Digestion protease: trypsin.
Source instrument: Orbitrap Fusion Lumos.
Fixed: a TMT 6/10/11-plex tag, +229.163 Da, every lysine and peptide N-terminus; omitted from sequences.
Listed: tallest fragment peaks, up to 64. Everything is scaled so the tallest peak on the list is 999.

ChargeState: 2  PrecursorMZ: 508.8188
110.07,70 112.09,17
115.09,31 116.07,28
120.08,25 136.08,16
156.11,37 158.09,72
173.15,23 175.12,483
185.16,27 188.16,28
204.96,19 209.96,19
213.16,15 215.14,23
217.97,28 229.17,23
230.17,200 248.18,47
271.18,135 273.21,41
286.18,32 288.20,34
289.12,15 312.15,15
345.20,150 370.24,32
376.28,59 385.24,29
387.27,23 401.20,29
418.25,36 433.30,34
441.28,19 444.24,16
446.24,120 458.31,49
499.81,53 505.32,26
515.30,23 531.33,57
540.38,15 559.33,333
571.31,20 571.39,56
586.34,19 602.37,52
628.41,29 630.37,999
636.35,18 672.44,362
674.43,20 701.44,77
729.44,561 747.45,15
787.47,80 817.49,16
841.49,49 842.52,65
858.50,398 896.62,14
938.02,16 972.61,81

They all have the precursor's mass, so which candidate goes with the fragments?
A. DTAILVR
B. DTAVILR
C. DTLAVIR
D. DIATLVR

C: DTLAVIR. b and y ions matched: 8 for A, 8 for B, 12 for C and 6 for D.

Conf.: 0.99
Ions assigned: b4 at 630.37 | b5 at 729.44 | y1 at 175.12 | y6 at 672.44 | b3 at 559.33 | tag ion at 230.17 | b1 at 345.20 | y2-NH3 at 271.18 | b2 at 446.24 | a5 at 701.44 | y1-NH3 at 158.09 | b6 at 842.52 | a3 at 531.33 | y5 at 571.39 | prec-H2O++ at 499.81 | a4 at 602.37 | y4 at 458.31 | a2 at 418.25 | y2 at 288.20 | internal TLA at 286.18 | y3-NH3 at 370.24 | internal TLAV at 385.24 | internal VI-CO at 185.16 | internal TL at 215.14 | y3 at 387.27 | y4-NH3 at 441.28 | immonium R-NH3 at 112.09 | internal VI at 213.16